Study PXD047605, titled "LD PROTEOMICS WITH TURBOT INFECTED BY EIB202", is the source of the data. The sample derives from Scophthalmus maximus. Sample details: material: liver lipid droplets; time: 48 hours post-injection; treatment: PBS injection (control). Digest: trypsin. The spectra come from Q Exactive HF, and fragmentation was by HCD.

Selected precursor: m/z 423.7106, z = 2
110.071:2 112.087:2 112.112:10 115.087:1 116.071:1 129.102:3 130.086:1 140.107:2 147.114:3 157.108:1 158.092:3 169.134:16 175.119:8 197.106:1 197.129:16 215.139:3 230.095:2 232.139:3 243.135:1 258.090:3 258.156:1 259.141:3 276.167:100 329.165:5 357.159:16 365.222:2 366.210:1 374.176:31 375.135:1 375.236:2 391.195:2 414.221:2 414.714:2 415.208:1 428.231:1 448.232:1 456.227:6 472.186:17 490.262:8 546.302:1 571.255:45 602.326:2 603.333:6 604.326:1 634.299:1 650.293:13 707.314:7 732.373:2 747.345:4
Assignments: 175.12 [y1] | 276.17 [y2] | 375.24 [y3] | 490.26 [y4] | 650.29 [y5] | 197.13 [b2] | 357.16 [b3] | 472.19 [b4] | 571.26 [b5] | 157.11 [y1-H2O] | 158.09 [y1-NH3] | 258.16 [y2-H2O] | 259.14 [y2-NH3] | 169.13 [a2] | 329.17 [a3] | 375.14 [internal VC[Carbamidomethyl]D] | 112.09 [immonium R-NH3]
Peptide call: PVC[Carbamidomethyl]DVTR, probability 95%
Molecular formula: C34H59N11O12S
Theoretical neutral mass: 845.4065 Da
Precursor mass error: +0.1 ppm
Share of listed intensity explained: 70%
Cleavages seen: 5 of 6
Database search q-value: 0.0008
Observed mass: 845.407 Da
Cleavage: one end was not made by the enzyme